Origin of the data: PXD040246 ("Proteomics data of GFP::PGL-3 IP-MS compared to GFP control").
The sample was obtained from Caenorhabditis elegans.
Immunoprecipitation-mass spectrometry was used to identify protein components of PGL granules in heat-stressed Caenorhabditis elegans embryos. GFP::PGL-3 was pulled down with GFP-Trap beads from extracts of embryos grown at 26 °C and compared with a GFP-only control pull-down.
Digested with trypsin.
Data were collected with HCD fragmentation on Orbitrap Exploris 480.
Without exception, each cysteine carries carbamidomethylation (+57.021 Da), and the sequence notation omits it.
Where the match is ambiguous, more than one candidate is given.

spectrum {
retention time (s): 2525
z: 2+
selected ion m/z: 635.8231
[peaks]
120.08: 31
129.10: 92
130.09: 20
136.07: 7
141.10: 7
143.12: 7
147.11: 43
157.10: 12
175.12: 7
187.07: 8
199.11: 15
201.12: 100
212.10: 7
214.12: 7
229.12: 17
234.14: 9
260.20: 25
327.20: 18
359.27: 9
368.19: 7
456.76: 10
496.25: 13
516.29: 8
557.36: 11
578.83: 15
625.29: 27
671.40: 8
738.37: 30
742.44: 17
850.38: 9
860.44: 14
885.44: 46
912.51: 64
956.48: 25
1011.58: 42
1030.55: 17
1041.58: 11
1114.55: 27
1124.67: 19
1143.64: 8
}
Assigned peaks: 120.08 -> imm F, 129.10 -> a2, 136.07 -> imm Y, 157.10 -> b2, 175.12 -> y1, 214.12 -> b3, 368.19 -> b5-H2O, 496.25 -> y4, 625.29 -> y5, 738.37 -> y6, 885.44 -> y7, 956.48 -> y8, 1114.55 -> y10
Hits:
1. GVGTAFLESAYR (prob. 0.99)
Mods: none
Calculated mass: 1269.6354 Da
Mass error: -2.9 ppm
Intensity explained: 38%
Backbone bonds with an ion: 8 of 11
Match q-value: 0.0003
Measured neutral mass: 1269.632 Da
Order not shown by the fragments: G1-V2, S9-Y11